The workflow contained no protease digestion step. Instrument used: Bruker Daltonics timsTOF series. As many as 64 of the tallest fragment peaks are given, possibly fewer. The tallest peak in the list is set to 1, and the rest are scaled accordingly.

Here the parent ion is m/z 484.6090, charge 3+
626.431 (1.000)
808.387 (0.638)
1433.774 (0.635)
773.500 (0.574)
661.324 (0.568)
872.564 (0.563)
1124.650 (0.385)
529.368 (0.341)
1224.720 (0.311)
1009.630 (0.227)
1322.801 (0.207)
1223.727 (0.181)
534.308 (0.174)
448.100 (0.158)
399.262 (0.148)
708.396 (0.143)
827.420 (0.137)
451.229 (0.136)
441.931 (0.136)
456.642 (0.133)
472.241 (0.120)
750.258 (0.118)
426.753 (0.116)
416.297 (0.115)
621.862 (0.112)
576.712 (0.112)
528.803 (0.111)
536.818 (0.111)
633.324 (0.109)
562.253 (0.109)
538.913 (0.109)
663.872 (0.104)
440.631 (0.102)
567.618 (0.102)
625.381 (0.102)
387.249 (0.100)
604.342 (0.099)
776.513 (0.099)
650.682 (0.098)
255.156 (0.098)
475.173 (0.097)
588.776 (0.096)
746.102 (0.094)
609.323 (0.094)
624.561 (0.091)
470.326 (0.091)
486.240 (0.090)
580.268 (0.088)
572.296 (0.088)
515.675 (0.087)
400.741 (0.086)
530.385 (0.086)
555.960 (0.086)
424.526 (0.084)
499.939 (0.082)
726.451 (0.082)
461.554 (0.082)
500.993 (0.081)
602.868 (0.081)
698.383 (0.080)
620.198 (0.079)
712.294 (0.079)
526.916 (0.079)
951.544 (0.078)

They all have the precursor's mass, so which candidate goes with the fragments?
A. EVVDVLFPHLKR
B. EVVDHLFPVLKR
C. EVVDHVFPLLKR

EVVDHVFPLLKR, listed as C. The b and y ions that match come to 5 for A, 7 for B and 11 for C.

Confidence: 90%
Labelled peaks:
626.431 → y5
808.387 → b7-H2O
773.500 → y6
661.324 → b6-H2O
872.564 → y7
1124.650 → y9
529.368 → y4
1009.630 → y8
1322.801 → y11
1223.727 → y10
399.262 → y3-NH3
451.229 → VVDH internal
416.297 → y3
562.253 → b5-H2O
387.249 → y6++
580.268 → b5